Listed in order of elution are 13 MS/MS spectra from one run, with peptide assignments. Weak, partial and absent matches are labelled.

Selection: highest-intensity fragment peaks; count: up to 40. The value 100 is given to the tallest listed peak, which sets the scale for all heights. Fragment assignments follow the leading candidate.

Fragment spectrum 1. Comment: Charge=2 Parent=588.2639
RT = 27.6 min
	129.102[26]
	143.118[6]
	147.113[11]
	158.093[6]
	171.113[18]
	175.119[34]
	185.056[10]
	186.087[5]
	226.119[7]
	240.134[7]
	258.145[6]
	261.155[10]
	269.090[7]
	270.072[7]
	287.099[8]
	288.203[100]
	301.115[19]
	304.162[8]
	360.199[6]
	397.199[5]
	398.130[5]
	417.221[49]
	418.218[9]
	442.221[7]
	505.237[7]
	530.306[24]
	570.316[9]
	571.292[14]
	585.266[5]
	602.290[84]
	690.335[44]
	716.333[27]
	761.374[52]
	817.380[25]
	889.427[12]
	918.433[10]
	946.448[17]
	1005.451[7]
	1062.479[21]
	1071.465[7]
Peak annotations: y1 (175.119), y3 (360.199), y4 (417.221), y5 (530.306), y6 (690.335), y7 (761.374), y8 (889.427), y9 (946.448), b3 (287.099), y1-NH3 (158.093), b3-H2O (269.090), b3-NH3 (270.072), b4-NH3 (398.130), N(+0.98)GQ internal (301.115)
First choice: NN(+0.98)GQAC(+57.02)IGANR (95%)

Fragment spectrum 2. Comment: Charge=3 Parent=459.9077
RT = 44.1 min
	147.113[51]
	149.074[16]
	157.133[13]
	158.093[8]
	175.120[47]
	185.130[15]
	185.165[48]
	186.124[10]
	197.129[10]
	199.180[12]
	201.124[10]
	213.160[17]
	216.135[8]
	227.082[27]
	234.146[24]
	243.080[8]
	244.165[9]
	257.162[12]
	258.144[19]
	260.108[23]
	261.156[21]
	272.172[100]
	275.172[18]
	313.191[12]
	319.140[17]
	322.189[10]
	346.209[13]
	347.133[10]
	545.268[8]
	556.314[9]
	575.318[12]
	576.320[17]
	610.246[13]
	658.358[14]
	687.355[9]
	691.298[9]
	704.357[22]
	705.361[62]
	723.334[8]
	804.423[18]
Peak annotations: y1 (147.113), y5 (610.246), y6 (723.334), b2 (186.124), b6 (556.314)
First choice: GKVN(+0.98)GVVLDSC(+57.02)TK (55%)

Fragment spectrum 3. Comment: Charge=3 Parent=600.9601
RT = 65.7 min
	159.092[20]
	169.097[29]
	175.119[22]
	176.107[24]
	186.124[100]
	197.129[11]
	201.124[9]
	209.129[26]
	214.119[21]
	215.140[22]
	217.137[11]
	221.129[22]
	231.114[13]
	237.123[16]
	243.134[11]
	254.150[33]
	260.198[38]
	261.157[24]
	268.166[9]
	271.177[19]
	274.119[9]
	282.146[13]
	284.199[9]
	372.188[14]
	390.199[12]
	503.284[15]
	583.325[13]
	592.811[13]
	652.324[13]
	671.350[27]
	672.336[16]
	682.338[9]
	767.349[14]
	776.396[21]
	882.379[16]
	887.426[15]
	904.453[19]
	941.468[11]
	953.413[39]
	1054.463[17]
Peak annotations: y2 (260.198), y5 (583.325), y8 (941.468), b2 (214.119), a2 (186.124), imm(W) (159.092)
First choice: NVELTDWDKDHADLK selected as M+2 (55%)

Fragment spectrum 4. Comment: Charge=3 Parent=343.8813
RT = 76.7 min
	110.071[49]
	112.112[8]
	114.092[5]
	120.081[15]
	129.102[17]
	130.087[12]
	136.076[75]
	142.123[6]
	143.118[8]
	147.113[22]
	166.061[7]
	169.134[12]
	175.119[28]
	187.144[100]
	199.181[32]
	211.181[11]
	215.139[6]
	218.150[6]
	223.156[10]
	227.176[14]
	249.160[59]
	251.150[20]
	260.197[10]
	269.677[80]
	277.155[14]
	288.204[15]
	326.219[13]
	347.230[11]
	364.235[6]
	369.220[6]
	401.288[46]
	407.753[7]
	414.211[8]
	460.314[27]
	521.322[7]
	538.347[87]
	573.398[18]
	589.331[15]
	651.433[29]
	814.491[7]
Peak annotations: y1 (175.119), y2 (288.204), y3 (401.288), y4 (538.347), y4 2+ (269.677), y5 (651.433), y5 2+ (326.219), y6 (814.491), y6 2+ (407.753), b2 (215.139), y4-NH3 (521.322), a2 (187.144), LI-CO internal (199.181), IH-CO internal (223.156), LI internal (227.176), LY-CO internal (249.160), IH internal (251.150), LY internal (277.155), IHL internal (364.235), YIH internal (414.211), imm(H) (110.071), imm(Y) (136.076)
First choice: TLYIHLIR selected as M+1 (99%)

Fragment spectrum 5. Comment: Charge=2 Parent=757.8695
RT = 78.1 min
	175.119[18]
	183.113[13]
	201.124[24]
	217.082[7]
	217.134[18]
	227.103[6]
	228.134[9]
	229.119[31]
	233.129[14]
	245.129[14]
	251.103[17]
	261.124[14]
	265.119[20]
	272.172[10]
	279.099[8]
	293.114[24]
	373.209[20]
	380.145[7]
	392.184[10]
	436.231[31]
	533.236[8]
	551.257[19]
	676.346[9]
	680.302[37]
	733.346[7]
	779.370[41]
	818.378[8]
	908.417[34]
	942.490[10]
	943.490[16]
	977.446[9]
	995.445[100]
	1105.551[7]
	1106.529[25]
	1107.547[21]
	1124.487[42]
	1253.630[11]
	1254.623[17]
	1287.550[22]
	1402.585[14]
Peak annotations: y1 (175.119), y3 (436.231), y4 (551.257), y5 (680.302), y6 (779.370), y7 (908.417), y8 (995.445), b2 (228.134), EV-CO internal (201.124), SE internal (217.082), EV internal (229.119)
First choice: LNYKSEVEDNFR selected as M+1 (90%) / LN(+0.98)YKSEVEDNFR (5%)
A deamidated peptide is hard to tell from a heavier isotope of the unmodified one.

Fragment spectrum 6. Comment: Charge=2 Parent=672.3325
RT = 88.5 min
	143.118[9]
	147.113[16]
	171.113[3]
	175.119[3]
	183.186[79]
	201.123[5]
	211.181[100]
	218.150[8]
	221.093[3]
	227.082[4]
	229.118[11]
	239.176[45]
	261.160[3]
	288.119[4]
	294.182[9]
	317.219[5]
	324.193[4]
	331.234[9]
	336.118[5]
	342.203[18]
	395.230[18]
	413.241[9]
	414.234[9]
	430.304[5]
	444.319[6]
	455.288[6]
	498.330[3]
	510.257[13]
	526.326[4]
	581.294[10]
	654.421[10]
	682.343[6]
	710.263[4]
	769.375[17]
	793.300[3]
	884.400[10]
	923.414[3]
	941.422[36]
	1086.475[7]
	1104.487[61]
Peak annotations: no ion series assigned
First choice: none found

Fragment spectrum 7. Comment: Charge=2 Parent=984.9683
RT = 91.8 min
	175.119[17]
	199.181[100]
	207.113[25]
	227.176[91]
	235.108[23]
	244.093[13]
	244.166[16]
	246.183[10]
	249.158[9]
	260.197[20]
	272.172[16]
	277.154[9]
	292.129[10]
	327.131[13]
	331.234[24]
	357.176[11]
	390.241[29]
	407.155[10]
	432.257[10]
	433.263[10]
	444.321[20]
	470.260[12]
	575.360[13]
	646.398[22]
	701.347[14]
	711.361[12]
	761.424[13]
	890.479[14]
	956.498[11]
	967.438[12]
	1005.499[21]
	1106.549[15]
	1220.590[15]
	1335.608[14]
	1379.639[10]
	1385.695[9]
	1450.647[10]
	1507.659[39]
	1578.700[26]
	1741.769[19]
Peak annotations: y2 (260.197), y3 (331.234), y4 (444.321), y5 (575.360), y6 (646.398), y7 (761.424), y8 (890.479), y9 (1005.499), y10 (1106.549), y11 (1220.590), y12 (1335.608), y13 (1450.647), y14 (1507.659), y15 (1578.700), y16 (1741.769), b2 (227.176), b3 (390.241), a2 (199.181), YA-CO internal (207.113), YA internal (235.108), AGD internal (244.093), IY internal (277.154), YAG internal (292.129), YAGD internal (407.155)
First choice: IIYAGDDNTDEDAMLALK selected as M+1 (99%)

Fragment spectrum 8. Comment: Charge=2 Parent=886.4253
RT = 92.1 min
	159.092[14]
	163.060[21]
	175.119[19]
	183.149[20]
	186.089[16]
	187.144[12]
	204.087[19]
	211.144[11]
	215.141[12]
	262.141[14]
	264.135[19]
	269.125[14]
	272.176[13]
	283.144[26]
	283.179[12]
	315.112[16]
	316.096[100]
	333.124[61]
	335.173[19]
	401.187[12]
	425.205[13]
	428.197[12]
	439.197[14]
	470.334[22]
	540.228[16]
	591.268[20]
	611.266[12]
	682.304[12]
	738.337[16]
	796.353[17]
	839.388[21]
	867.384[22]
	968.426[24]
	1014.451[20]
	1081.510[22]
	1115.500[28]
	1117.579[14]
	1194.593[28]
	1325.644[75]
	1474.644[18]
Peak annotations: y2 (262.141), y3 (425.205), y4 (540.228), y5 (611.266), y6 (682.304), y7 (796.353), y8 (867.384), y9 (1014.451), y10 (1115.500), y12 (1325.644), b2 (186.089), b3 (333.124), b3-CH4SO (269.125), b3-H2O (315.112), b3-NH3 (316.096), b4-H2O (428.197), LP-CO internal (183.149), LT-CO internal (187.144), LP internal (211.144), LT internal (215.141)
First choice: QGM(+15.99)LPLTFANAADYDK selected as M+1 (99%)

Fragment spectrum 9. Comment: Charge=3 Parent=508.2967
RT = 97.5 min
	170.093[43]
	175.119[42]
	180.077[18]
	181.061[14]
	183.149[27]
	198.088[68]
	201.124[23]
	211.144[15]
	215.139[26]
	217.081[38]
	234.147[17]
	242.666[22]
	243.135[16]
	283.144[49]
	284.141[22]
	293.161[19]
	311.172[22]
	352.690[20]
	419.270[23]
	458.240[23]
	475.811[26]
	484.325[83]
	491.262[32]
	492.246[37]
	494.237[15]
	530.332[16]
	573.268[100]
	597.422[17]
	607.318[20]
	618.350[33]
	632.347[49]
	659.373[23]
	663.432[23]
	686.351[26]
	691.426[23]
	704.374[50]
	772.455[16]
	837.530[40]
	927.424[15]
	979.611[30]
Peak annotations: y8 (837.530), y8 2+ (419.270), y9 2+ (475.811), b2 (198.088), b3 (311.172), b4 (458.240), b5 (573.268), b6 (686.351), b12 2+ (632.347), b2-H2O (180.077), b2-NH3 (181.061), b3-H2O (293.161), a2 (170.093)
First choice: QS(-18.01)LFDLPVRPGAIK (35%)

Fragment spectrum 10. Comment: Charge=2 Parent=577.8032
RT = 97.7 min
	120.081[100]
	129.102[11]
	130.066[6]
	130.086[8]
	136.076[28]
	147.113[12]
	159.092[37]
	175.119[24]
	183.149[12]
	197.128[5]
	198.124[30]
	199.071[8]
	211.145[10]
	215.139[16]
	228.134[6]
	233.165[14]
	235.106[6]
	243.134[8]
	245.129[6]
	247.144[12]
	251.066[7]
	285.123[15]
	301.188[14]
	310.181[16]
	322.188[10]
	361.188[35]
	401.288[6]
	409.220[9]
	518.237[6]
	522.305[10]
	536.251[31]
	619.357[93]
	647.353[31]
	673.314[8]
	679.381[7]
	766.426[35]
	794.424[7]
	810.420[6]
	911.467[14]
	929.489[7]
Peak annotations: y1 (175.119), y3 (401.288), y5 (679.381), y6 (810.420), y7 (911.467), b2 (243.134), a2 (215.139), imm(Y) (136.076)
First choice: LETMYDLLR selected as M+1 (90%)

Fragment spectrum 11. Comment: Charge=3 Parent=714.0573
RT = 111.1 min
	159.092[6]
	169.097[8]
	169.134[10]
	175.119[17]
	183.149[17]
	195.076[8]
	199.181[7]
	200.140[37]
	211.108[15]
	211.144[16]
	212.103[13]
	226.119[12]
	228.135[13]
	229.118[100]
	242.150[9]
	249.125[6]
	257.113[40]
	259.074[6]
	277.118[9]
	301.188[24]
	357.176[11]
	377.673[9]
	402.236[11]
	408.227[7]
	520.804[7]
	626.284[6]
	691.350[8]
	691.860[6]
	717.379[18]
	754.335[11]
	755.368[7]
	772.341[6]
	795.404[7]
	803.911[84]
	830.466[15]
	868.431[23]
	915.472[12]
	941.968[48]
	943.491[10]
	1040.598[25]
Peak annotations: y3 (301.188), y4 (402.236), y7 (717.379), y8 (830.466), y10 (1040.598), y10 2+ (520.804), b2 (242.150), b3 (357.176), b7 (772.341), b7-H2O (754.335)
First choice: IQDANETILTPLISLDTPGK selected as M+1 (90%)

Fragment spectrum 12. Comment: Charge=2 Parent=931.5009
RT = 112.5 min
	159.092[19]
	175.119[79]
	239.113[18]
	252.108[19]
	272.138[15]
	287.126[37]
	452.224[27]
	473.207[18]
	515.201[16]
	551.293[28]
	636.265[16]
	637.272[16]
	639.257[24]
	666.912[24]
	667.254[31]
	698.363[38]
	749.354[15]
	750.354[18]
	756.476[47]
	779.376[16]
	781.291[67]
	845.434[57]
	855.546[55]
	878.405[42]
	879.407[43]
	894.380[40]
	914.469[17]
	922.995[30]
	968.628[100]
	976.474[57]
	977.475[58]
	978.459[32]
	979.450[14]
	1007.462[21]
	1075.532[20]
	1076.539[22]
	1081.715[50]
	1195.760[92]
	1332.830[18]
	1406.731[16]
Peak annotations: y1 (175.119), y6 (756.476), y7 (855.546), y8 (968.628), y9 (1081.715), y10 (1195.760), y11 (1332.830), y11 2+ (666.912), b6 (667.254), b7 (781.291), b8 (894.380), b9 (1007.462), a6 (639.257), p-NH3 2+ (922.995), TH internal (239.113), HN internal (252.108)
First choice: C(+39.99)GIDTHNIIVNQLLLR (35%)

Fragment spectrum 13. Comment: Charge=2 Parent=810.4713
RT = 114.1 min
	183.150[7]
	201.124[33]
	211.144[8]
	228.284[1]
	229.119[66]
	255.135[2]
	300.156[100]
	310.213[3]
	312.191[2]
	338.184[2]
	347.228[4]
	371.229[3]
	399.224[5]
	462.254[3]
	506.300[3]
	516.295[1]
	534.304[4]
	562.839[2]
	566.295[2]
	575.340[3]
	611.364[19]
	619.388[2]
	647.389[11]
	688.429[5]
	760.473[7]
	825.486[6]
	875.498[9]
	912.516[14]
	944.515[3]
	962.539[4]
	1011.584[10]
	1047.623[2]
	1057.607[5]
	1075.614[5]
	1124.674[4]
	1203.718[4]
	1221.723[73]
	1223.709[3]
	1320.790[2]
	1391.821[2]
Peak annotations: y3 (347.228), y4 (462.254), y5 (575.340), y6 (688.429), y7 (825.486), y8 (912.516), y9 (1011.584), y9 2+ (506.300), y10 (1124.674), y10 2+ (562.839), y11 (1221.723), y11 2+ (611.364), y12 (1320.790), y13 (1391.821), b2 (229.119), b3 (300.156), b4 (399.224), y11-H2O (1203.718), a2 (201.124), a4 (371.229), PL-CO internal (183.150), PL internal (211.144), VPL internal (310.213), SHL internal (338.184), PLVSH internal (534.304), PLVSHL internal (647.389)
First choice: DIAVPLVSHLIDSLK (75%)

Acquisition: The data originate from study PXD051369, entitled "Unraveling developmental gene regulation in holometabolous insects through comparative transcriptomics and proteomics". Sample organism: Bombyx mori. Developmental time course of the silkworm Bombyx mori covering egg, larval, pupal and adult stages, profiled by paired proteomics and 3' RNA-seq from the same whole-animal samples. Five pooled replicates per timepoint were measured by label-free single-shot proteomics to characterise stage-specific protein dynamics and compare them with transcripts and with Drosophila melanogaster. Experimental condition: material: whole animal; time: egg, freshly laid (white); stage: egg. Proteolytic enzyme: trypsin. Instrument: Orbitrap Exploris 480, HCD.